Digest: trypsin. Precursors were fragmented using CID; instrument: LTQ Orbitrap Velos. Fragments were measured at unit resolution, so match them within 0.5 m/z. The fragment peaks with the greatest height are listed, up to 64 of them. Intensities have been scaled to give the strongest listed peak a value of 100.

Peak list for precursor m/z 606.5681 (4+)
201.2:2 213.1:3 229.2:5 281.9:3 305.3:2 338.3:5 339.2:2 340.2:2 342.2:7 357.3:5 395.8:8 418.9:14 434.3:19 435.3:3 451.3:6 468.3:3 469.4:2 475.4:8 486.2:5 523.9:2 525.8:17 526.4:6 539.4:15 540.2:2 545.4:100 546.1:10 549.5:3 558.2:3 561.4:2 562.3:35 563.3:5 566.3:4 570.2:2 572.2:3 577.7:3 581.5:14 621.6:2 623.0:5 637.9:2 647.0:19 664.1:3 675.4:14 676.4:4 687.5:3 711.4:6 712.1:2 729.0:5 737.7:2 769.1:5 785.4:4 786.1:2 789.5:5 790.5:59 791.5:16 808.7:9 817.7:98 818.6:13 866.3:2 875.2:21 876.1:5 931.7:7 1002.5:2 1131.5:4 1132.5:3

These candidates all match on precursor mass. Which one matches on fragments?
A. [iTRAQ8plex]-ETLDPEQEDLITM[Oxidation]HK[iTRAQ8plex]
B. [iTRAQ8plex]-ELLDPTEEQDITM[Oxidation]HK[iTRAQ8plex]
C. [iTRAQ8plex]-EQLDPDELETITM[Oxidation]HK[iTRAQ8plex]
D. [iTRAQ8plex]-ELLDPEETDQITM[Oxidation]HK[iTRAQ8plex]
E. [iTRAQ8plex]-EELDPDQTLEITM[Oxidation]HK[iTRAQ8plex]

Option C: [iTRAQ8plex]-EQLDPDELETITM[Oxidation]HK[iTRAQ8plex]. Matched ions (b and y): 5 for A, 5 for B, 19 for C, 8 for D and 12 for E.

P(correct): 0.99
Labelled peaks:
mz,ion
395.8,b4^2
418.9,y4^2
434.3,b1
435.3,b1 13C
451.3,y1
525.8,y6^2
539.4,y11-H2O^3
545.4,y11^3 or b2-NH3
562.3,b2
563.3,b2 13C
566.3,b7^2
581.5,y7-H2O^2
623.0,b8^2
647.0,y8^2
675.4,b3
676.4,b3 13C
687.5,b9^2
711.4,y9^2
769.1,y10^2
790.5,b4
791.5,b4 13C
808.7,y11-H2O^2
817.7,y11^2
875.2,y12^2
1002.5,b6
1131.5,b7
1132.5,b7 13C